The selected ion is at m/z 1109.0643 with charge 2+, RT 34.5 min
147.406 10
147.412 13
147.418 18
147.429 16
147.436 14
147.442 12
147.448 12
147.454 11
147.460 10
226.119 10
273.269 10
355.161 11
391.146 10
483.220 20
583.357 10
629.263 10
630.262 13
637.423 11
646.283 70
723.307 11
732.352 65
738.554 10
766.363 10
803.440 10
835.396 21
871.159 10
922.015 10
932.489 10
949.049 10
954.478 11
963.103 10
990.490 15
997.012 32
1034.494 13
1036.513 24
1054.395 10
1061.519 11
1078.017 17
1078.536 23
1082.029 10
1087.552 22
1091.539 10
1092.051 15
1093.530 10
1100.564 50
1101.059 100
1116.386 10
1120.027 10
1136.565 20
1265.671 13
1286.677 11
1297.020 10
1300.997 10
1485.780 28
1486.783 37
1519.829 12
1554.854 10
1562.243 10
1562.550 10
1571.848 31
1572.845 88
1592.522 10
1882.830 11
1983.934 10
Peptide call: PQEQYPPLKFGTVPNGSTEK
Confidence in the match: strong, 90%
Modified residues: none
Molecular formula: C100H153N25O32
Calculated monoisotopic mass: 2216.1113 Da
Precursor error: +1.2 ppm
Residues the ladder does not order: P1-Q2, P6-K9, F10-V13, P14-K20
What each peak is:
147.406 10 ?
147.412 13 ?
147.418 18 ?
147.429 16 ?
147.436 14 ?
147.442 12 ?
147.448 12 ?
147.454 11 ?
147.460 10 ?
226.119 10 b2
273.269 10 ?
355.161 11 b3
391.146 10 ?
483.220 20 b4
583.357 10 internal PPLKF
629.263 10 b5-NH3
630.262 13 ?
637.423 11 ?
646.283 70 b5
723.307 11 ?
732.352 65 y7
738.554 10 ?
766.363 10 ?
803.440 10 ?
835.396 21 ?
871.159 10 ?
922.015 10 ?
932.489 10 ?
949.049 10 ?
954.478 11 ?
963.103 10 ?
990.490 15 ?
997.012 32 ?
1034.494 13 ?
1036.513 24 ?
1054.395 10 ?
1061.519 11 ?
1078.017 17 ?
1078.536 23 ?
1082.029 10 ?
1087.552 22 ?
1091.539 10 ?
1092.051 15 ?
1093.530 10 ?
1100.564 50 ?
1101.059 100 ?
1116.386 10 ?
1120.027 10 ?
1136.565 20 y11
1265.671 13 ?
1286.677 11 ?
1297.020 10 ?
1300.997 10 ?
1485.780 28 b13
1486.783 37 b13 iso1
1519.829 12 ?
1554.854 10 ?
1562.243 10 ?
1562.550 10 ?
1571.848 31 y15
1572.845 88 ?
1592.522 10 ?
1882.830 11 ?
1983.934 10 ?

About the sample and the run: Conditions of this sample: run type: standard. Which fragmentation method? HCD. These are synthetic peptides, not a digest.